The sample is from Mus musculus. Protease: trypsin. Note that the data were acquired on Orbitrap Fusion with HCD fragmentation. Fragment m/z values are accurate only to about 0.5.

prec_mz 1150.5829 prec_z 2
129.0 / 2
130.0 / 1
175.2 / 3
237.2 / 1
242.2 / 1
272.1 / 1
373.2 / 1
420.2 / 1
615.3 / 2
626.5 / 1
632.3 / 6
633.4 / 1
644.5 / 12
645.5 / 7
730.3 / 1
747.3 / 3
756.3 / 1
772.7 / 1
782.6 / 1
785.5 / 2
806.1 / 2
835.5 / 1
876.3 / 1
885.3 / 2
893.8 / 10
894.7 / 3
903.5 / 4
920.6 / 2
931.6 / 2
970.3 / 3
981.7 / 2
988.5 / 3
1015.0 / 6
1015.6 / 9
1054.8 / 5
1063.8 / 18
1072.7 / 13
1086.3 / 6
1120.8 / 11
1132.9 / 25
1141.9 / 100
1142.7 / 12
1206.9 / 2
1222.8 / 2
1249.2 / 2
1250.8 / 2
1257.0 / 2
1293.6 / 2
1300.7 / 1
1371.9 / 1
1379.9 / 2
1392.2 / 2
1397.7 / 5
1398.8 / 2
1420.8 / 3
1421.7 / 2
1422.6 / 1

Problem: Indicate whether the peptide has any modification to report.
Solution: No, nothing to report.

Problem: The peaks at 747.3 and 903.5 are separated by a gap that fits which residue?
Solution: Spacing 156.2 -> arginine (R), residue mass 156.1.

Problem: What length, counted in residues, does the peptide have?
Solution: Residue count: 19.

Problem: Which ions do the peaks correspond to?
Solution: 175.2 = y1 +R, 632.3 = y5, 747.3 = y6 +D, 903.5 = y7 +R, 1086.3 = y18 2+, 373.2 = b3 +ESR, 1397.7 = b12, 1063.8 = b18 2+, 885.3 = y7-H2O, 1141.9 = precursor-H2O 2+, 633.4 = y5 isotope, 1398.8 = b12 isotope

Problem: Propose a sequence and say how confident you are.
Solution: ESRLEVQQLQADRDSLQER, 0.99

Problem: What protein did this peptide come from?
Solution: Nestin (Nes, Q6P5H2), residues 221 to 239.

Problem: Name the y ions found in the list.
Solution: y1, y5, y6, y7 and y18.

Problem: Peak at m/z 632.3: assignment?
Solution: The m/z 632.3 peak is y5, meaning the last 5 residues (SLQER), charge 1+.

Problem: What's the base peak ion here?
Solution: At m/z 1141.9: precursor-H2O 2+, corresponding to the whole peptide after loss of water.